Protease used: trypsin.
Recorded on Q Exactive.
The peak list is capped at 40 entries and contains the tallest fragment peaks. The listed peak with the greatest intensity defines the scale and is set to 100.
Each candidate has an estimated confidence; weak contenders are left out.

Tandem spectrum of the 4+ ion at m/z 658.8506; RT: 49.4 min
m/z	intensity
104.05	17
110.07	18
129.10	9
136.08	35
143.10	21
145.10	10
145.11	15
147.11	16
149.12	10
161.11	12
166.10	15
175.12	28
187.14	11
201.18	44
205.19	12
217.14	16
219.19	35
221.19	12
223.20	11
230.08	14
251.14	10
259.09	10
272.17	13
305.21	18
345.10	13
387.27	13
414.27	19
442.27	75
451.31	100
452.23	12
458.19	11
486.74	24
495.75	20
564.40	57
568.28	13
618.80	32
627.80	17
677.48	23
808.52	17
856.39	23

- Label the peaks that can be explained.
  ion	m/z
Imm-M	104.05
Imm-H	110.07
Imm-Y	136.08
internal DN	230.08
cleaved tag	305.21
internal DND	345.10
a1	414.27
b1	442.27
y1	451.31
b5++	452.23
internal LDND	458.19
b6-H2O++	486.74
b6++	495.75
y2	564.40
b7-H2O++	568.28
b8-H2O++	618.80
b8++	627.80
y3	677.48
y4	808.52
b12++	856.39

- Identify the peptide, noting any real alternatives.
  [iTRAQ8plex]-HPSYNSYTLDNDIMLIK[iTRAQ8plex], 99%

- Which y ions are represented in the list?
  y1, y2, y3 and y4.